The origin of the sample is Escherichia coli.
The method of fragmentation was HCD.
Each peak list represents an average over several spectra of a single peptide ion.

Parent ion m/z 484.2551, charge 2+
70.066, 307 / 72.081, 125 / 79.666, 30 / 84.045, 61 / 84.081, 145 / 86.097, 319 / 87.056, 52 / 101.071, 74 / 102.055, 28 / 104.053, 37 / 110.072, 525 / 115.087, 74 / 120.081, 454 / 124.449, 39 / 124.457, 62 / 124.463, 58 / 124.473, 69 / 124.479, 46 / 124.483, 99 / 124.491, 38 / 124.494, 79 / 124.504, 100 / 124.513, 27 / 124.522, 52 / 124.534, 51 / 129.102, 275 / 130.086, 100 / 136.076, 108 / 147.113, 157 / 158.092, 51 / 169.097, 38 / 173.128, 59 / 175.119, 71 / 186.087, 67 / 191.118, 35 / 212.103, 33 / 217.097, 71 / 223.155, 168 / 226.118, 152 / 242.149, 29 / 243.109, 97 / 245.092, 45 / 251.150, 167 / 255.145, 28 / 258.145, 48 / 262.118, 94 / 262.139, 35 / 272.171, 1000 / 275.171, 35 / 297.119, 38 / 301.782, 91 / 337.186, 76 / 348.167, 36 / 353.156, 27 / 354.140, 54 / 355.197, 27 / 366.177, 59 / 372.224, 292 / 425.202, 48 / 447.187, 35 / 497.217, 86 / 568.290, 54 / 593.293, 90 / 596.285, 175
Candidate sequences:
- HLDMVPQK, very high, 99%
Modifications: none
Chemical formula: C42H70N12O12S
Calculated mass: 966.4957 Da
Backbone bonds with an ion: 6 of 7
From protein: Cytosol non-specific dipeptidase (pepD, P15288)
Taxon: Escherichia coli
Order not shown by the fragments: H1-L2
Fragment assignments:
mz,ion
147.11,y1
275.17,y2
372.22,y3
251.15,b2
366.18,b3
497.22,b4
596.29,b5
129.10,y1-H2O
130.09,y1-NH3
258.15,y2-NH3
355.20,y3-NH3
348.17,b3-H2O
223.16,a2
568.29,a5
70.07,imm(P)
72.08,imm(V)
84.05,imm(Q-NH3)
84.08,imm(K-NH3)
86.10,imm(L/I)
101.07,imm(Q)
104.05,imm(M)
110.07,imm(H)